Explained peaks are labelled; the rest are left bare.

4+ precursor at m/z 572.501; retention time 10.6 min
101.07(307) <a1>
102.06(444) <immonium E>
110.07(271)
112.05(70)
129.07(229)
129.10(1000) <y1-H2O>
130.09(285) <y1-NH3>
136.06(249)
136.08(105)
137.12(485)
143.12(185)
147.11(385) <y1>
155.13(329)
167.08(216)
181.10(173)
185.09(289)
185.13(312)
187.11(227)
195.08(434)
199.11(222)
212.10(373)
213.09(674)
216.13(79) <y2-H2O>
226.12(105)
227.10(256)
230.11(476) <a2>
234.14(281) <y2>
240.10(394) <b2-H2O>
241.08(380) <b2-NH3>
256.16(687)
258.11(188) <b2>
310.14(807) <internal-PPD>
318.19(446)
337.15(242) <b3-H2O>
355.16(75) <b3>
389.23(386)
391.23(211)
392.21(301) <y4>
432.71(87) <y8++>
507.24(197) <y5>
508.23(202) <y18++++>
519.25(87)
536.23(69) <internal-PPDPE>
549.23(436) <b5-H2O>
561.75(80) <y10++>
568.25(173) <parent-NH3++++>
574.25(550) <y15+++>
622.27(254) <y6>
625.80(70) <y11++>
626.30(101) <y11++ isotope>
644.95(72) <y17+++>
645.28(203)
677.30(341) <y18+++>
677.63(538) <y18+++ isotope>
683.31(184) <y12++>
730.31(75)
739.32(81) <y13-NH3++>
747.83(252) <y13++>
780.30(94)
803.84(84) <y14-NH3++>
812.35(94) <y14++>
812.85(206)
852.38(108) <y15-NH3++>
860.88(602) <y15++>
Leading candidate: QEPPDPEEDKEENKDDSASK
Match confidence: 0.99
Modified residues: none; Calculated mass: 2285.9772 Da; Species: Homo sapiens

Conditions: The sample material stems from Homo sapiens. Experimental condition: strain: HEK293T; material: nuclear extract pull-down; extract: mononucleosome pull-down, in-gel digest; bait: H2AK119ub1 mononucleosome and unmodified H2A mononucleosome mixed. Proteolysis was carried out with trypsin. Fragmentation was carried out by HCD, with Q Exactive as the instrument.